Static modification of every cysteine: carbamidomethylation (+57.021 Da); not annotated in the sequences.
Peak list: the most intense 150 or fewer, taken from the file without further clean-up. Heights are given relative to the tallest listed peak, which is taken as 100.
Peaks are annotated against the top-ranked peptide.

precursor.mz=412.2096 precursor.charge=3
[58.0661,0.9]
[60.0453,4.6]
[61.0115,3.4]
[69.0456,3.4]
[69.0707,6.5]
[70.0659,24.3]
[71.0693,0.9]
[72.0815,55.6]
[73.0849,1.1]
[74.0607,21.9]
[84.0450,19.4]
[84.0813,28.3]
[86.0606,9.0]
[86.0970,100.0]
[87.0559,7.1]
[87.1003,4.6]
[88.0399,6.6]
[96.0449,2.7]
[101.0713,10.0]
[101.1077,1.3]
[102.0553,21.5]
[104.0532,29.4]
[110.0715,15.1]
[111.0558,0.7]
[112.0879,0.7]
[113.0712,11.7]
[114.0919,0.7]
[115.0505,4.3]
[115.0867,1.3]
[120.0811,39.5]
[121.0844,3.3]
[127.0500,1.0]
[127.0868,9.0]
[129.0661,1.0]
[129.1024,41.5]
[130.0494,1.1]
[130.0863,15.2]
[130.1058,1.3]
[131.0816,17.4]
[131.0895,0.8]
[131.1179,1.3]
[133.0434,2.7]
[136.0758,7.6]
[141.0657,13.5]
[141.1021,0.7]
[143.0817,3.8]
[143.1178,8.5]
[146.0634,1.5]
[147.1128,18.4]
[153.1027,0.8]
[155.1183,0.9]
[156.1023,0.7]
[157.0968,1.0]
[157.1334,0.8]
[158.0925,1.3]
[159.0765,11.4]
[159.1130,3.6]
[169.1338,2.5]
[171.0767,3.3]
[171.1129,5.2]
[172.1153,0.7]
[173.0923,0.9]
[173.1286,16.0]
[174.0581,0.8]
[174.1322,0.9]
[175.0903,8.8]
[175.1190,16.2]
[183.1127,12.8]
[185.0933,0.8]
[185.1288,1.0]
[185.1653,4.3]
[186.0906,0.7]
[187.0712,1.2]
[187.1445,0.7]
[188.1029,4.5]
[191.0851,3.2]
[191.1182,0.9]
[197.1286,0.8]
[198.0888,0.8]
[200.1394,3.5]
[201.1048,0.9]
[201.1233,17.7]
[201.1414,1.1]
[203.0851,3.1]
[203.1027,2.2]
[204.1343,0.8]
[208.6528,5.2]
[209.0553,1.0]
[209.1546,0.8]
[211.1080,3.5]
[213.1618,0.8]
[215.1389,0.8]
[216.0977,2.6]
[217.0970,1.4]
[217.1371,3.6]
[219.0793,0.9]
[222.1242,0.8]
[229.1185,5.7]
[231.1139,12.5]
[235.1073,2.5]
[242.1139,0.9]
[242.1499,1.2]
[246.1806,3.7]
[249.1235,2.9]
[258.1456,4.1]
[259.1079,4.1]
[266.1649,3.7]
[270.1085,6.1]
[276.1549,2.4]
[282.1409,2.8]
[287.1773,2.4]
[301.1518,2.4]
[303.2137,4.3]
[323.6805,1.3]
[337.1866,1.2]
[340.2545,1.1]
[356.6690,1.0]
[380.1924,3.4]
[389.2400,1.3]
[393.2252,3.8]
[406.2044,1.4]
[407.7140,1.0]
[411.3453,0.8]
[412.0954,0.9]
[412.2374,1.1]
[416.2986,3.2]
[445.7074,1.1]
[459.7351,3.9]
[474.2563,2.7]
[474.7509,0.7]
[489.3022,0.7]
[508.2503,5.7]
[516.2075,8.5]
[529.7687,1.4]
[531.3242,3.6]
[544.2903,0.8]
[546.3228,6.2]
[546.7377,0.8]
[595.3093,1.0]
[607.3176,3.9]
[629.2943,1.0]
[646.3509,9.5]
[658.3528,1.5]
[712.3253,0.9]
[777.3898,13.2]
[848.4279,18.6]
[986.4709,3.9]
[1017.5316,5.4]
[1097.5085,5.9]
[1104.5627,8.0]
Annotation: V immonium (72.0815), V immonium iso1 (73.0849), T immonium (74.0607), E-H2O immonium (84.0450), K-NH3 immonium (84.0813), L/I immonium (86.0970), L/I immonium iso1 (87.1003), D immonium (88.0399), K immonium (101.1077), E immonium (102.0553), M immonium (104.0532), R-NH3 immonium (112.0879), a(2) (131.0816), b(2)-H2O (141.0657), y(1)-NH3 (158.0925), b(2) (159.0765), y(1) (175.1190), y(3)-NH3++ (200.1394), y(3)++ (208.6528), y(3)++ iso1 (209.1546), y(4)++ (266.1649), b(3)-H2O (270.1085), y(2) (303.2137), y(5)++ (323.6805), y(6)-H2O++ (380.1924), precursor-H2O+++ (406.2044), y(3) (416.2986), y(8)++ (474.2563), y(9)-H2O++ (529.7687), y(4) (531.3242), y(5) (646.3509), y(6) (777.3898), y(7) (848.4279)
Proposed sequence: GTEVAMDDIKR
Confidence: almost certain, 99%
Competing matches: none in contention
Modifications: none; Formula: C50H87N15O19S; Monoisotopic mass: 1233.6023 Da; Precursor error: +3.7 ppm; Matched intensity: 46%; Stretches of unproven order: G1-T2

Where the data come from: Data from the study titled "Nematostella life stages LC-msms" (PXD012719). Biological source: Nematostella vectensis. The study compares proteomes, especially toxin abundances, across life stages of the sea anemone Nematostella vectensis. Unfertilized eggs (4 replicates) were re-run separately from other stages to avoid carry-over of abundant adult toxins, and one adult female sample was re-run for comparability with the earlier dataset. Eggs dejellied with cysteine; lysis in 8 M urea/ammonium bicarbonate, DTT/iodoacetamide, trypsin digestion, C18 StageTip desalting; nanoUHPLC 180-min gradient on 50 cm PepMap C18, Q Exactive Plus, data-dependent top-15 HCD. Digestion of the proteins employed trypsin. Processing: isotope clusters collapsed and converted to charge 1; other peaks left as measured.